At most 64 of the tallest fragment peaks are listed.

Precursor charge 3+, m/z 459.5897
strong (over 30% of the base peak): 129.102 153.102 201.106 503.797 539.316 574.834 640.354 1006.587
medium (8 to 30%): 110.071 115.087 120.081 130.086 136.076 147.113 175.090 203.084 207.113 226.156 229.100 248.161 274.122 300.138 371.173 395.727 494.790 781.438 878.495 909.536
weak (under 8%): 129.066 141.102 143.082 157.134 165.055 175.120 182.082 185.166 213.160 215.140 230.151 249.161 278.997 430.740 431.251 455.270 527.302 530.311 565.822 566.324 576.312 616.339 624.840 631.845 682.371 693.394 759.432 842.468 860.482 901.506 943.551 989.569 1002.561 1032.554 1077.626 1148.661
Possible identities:
#1 PMAAPKVRFMTK | 0.99
Formula: C62H105N17O14S2 | Theoretical neutral mass: 1375.7468 Da | Precursor mass error: +0.3 ppm | Bond coverage: 9 of 11 | Precursor neutral mass: 1375.747 Da
Fragment matches:
m/z 503.797: y8++
m/z 129.102: y1-H2O
m/z 201.106: a2
m/z 640.354: y11++
m/z 1006.587: y8
m/z 574.834: y10++
m/z 539.316: y9++
m/z 203.084: int(MA)
m/z 229.100: b2
m/z 781.438: y6
m/z 147.113: y1
m/z 130.086: y1-NH3
m/z 300.138: b3
m/z 909.536: y7
m/z 248.161: y2
m/z 175.090: int(MA-CO)
m/z 226.156: int(PK)
m/z 274.122: int(MAA)
m/z 494.790: y8-H2O++
m/z 371.173: b4
m/z 115.087: int(AA-CO)
m/z 120.081: Imm-F
m/z 682.371: y5
m/z 759.432: int(PKVRFM)
m/z 1077.626: y9
m/z 631.845: y11-NH3++
m/z 230.151: y2-H2O
m/z 989.569: y8-NH3
m/z 143.082: int(AA)
m/z 566.324: y10-NH3++
m/z 1148.661: y10
m/z 455.270: y7++
m/z 530.311: y9-H2O++

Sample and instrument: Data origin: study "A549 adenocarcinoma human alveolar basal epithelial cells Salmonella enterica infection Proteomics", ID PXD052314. Species in the dataset: Escherichia coli and Homo sapiens. Take into account that no protease digestion was applied to these peptides. Setup: Orbitrap Exploris 480, HCD.